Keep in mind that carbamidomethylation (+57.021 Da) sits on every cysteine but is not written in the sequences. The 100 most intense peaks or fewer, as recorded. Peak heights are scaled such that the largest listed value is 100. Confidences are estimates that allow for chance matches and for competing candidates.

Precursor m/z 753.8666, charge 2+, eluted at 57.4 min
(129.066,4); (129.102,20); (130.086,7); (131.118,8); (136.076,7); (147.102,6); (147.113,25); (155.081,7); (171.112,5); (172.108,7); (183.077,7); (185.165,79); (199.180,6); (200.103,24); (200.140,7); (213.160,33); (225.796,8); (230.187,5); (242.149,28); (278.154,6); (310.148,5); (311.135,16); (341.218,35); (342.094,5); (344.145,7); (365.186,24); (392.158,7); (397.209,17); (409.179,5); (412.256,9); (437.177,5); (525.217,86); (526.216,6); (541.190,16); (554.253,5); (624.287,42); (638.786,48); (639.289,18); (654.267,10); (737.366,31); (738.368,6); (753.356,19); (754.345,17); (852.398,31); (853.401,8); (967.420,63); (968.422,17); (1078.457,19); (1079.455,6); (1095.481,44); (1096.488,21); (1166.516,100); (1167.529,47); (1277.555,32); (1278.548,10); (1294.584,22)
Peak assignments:
147.113 y1
278.154 y2
365.186 y3
525.217 y4
624.287 y5
737.366 y6
852.398 y7
967.420 y8
1095.481 y9
1166.516 y10
1294.584 y11
213.160 b2
341.218 b3
412.256 b4
129.102 y1-H2O
130.086 y1-NH3
1078.457 y9-NH3
1277.555 y11-NH3
638.786 y11-H2O++
185.165 a2
172.108 internal QA-CO
200.103 internal QA
242.149 internal LQ
344.145 internal DDL
526.216 y4 M+1
639.289 y11-H2O++ M+1
738.368 y6 M+1
853.401 y7 M+1
968.422 y8 M+1
1079.455 y9-NH3 M+1
1096.488 y9 M+1
1167.529 y10 M+1
1278.548 y11-NH3 M+1
Peptide call: VLQAQDDLVCSMK [99%]
Elemental formula: C62H107N17O22S2 | Precursor error: -2.1 ppm | Cleavages seen: 11 of 12 | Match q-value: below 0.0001 | Protein: Translation initiation factor IF-2, mitochondrial (A0A3Q7HU74) | Residues: 81-93 | Neutral mass: 1505.719 Da | Residues the ladder does not order: V1-L2

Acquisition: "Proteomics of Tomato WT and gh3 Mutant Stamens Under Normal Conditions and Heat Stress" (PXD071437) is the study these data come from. Material from Solanum lycopersicum was analysed. The proteins were cleaved with trypsin. Instrument for these spectra: Q Exactive.